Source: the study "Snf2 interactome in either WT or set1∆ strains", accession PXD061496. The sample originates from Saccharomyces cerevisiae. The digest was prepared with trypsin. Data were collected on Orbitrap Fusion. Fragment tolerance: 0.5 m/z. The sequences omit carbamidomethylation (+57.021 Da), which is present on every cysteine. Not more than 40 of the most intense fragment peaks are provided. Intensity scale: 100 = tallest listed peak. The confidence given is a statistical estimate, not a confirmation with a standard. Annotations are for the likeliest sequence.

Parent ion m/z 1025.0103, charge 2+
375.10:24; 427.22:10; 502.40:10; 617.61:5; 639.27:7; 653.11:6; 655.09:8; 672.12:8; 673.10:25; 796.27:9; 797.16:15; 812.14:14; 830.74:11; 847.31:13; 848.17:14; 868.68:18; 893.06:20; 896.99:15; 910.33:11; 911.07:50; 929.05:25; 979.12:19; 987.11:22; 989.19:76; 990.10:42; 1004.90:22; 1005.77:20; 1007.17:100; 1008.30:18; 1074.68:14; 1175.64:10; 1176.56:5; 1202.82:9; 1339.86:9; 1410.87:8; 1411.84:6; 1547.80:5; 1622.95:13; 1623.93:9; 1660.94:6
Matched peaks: 502.40 y4, 617.61 y5, 1074.68 y9, 1202.82 y10, 1339.86 y11, 1410.87 y12, 1622.95 y14, 812.14 y14²⁺, 868.68 y15²⁺, 427.22 b4, 639.27 b6, 847.31 b8, 1175.64 b11, 1547.80 b14, 1660.94 b15, 1176.56 b11 iso1, 1411.84 y12 iso1, 1623.93 y14 iso1
Peptide call: PSEIPDAHKAEQEDIIEK - 99%
Modified residues: none; Formula: C88H141N23O33; Theoretical neutral mass: 2048.0062 Da; Precursor mass error: -0.1 ppm; Backbone bonds with an ion: 10 of 17; Specificity: one end was not made by the enzyme; Order taken from the database: P1-E3, P5-D6, A10-E11, Q12-E13, I16-K18